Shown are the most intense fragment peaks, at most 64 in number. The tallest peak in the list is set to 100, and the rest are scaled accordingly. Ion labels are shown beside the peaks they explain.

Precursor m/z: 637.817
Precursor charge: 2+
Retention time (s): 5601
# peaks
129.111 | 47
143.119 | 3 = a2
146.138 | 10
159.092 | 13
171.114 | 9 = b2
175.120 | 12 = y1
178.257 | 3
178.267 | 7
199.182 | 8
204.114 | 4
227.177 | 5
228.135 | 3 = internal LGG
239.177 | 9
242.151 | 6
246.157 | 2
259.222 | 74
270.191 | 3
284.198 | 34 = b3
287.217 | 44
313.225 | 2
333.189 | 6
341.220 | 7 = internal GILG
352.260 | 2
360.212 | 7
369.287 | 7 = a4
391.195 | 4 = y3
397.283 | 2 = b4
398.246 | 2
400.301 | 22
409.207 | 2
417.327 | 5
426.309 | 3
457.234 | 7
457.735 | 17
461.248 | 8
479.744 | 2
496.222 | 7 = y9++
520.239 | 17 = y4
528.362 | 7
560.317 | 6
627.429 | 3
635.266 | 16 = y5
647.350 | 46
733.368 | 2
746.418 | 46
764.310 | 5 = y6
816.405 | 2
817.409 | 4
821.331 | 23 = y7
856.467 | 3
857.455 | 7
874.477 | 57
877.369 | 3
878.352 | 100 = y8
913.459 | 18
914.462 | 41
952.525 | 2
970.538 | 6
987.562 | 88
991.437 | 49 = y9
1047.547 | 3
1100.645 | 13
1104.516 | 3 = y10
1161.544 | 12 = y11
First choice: IGILGGEN(+0.98)ETDR
How sure: 99%
Alternative assignments: -
Elemental formula: C52H87N15O22
Matched intensity: 32%
Bond coverage: 10 of 11
Organism: Rhizobium etli
Observed mass: 1273.619 Da
Stretches of unproven order: T10-D11

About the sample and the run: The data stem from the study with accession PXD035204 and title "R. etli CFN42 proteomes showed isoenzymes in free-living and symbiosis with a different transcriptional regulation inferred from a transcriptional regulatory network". Taxon: Rhizobium etli CFN 42. Experimental condition: strain: CFN42; material: bacteroids from root nodules; setting: symbiosis with Phaseolus vulgaris; time: 18 days post-inoculation. The peptides come from proteins digested with trypsin. The peptide ions were fragmented by HCD; the mass spectrometer was LTQ.